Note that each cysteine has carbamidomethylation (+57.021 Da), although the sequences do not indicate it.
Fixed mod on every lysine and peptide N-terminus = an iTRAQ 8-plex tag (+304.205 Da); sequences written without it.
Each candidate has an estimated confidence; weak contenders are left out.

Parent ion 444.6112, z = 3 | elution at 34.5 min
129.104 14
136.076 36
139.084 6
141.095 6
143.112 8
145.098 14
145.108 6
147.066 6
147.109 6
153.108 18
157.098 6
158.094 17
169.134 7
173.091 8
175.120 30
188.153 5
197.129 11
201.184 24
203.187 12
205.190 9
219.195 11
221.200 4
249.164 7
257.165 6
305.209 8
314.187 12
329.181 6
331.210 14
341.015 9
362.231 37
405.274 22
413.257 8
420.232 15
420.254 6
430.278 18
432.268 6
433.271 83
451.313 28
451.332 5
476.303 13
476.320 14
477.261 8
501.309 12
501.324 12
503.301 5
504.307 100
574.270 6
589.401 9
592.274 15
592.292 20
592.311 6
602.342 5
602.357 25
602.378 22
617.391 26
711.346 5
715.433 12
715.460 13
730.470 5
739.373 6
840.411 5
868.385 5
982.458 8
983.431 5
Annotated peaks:
* 175.120 = y(1)
* 331.210 = y(3)
* 430.278 = y(4)
* 501.309 = y(5)
* 602.357 = y(6)
* 715.433 = y(7)
* 362.231 = b(1)
* 433.271 = b(2)
* 504.307 = b(3)
* 617.391 = b(4)
* 730.470 = b(5)
* 158.094 = y(1)-NH3
* 257.165 = y(2)-NH3
* 314.187 = y(3)-NH3
* 413.257 = y(4)-NH3
* 405.274 = a(2)
* 476.320 = a(3)
* 129.104 = VG-CO internal
* 145.098 = TA-CO internal
* 157.098 = VG internal
* 173.091 = TA internal
* 329.181 = TAVG internal
Sequence: GAALITAVGVR
Assignment confidence: confident, 99%
Elemental formula: C52[13C]7H106N17[15N]O16
Precursor mass error: -9.1 ppm
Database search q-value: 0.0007
Residues whose order the peaks leave open: G9-V10

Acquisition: The sample originates from Felis catus. Experimental condition: time: 7 days post-infection. The protein sample was treated with trypsin for digestion. Mass spectrometer used: TripleTOF 5600.